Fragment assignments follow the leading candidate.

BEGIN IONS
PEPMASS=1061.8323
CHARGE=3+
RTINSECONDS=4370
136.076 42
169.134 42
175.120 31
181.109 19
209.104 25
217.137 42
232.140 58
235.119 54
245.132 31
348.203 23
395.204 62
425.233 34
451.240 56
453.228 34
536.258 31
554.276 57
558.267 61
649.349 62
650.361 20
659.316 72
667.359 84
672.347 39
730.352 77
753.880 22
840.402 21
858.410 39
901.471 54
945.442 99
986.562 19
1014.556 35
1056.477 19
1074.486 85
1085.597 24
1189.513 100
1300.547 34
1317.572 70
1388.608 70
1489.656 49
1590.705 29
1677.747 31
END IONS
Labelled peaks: 175.120: y_1 | 232.140: y_2 | 395.204: y_3 | 558.267: y_4 | 659.316: y_5 | 730.352: y_6 | 858.410: y_7 | 945.442: y_8 | 1074.486: y_9 | 1189.513: y_10 | 1317.572: y_11 | 1388.608: y_12 | 1489.656: y_13 | 1590.705: y_14 | 1677.747: y_15 | 245.132: b_2 | 453.228: b_4 | 554.276: b_5 | 667.359: b_6 | 901.471: b_8 | 451.240: b_8 2+ | 1014.556: b_9 | 1085.597: b_10 | 672.347: b_13 2+ | 753.880: b_14 2+ | 840.402: y_7-H2O | 1056.477: y_9-H2O | 1300.547: y_11-NH3 | 649.349: b_6-H2O | 217.137: a_2 | 425.233: a_4 | 986.562: a_9 | 181.109: AH-CO internal | 209.104: AH internal | 235.119: PH internal | 348.203: LPH internal | 136.076: Imm-Y
ID: LMAHTLPHIASGNYSTTAQDESQATYYGR (confidence 99%)
Modified residues: none
Monoisotopic mass: 3182.4727 Da
Explained intensity: 95%
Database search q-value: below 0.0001
Protein match: Bifunctional polymyxin resistance protein ArnA (arnA, B4ETL7)
Taxon: Proteus mirabilis
Precursor neutral mass: 3182.475 Da

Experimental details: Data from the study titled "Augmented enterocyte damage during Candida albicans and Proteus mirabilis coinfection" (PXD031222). Species in the dataset: Candida albicans and Proteus mirabilis HI4320. Sample details: strain: HI4320; medium: KBM cell culture medium; treatment: none (unconditioned medium); time: 5 h. Protein digestion was performed with trypsin. The instrument in this experiment was Q Exactive HF.